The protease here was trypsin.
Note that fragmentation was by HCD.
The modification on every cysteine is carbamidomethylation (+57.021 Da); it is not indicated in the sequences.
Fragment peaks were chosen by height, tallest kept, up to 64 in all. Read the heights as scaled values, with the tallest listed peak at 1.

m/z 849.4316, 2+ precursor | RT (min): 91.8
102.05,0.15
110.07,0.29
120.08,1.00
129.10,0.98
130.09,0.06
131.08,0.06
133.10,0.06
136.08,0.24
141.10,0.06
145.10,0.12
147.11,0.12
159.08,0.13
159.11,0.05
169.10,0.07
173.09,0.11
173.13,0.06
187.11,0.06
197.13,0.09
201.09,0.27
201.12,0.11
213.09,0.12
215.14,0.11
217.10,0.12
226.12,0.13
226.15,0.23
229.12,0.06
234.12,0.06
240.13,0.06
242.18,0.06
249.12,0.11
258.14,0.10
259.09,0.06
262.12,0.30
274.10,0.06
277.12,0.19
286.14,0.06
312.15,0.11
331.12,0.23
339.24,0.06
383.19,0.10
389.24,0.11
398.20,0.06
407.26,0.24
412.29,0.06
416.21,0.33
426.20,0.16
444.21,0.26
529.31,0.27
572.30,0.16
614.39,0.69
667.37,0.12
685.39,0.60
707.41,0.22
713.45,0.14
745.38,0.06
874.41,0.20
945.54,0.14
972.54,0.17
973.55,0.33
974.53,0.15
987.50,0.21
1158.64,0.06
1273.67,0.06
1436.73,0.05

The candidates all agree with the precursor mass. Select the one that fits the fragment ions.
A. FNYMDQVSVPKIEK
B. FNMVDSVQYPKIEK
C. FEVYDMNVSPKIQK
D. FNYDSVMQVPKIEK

Option: D; peptide: FNYDSVMQVPKIEK.

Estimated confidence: very high, 99%
Peak identities:
| m/z | ion |
|---|---|
| 120.08 | immonium F |
| 129.10 | y1-18 |
| 614.39 | y5 |
| 262.12 | b2 |
| 136.08 | immonium Y |
| 972.54 | y8 |
| 102.05 | immonium E |
| 713.45 | y6 |
| 147.11 | y1 |
| 389.24 | y3 |
| 258.14 | y2-18 |
| 339.24 | PKI internal |
| 1273.67 | y11 |
| 234.12 | a2 |
| 1158.64 | y10 |
| 130.09 | y1-17 |
| 1436.73 | y12 |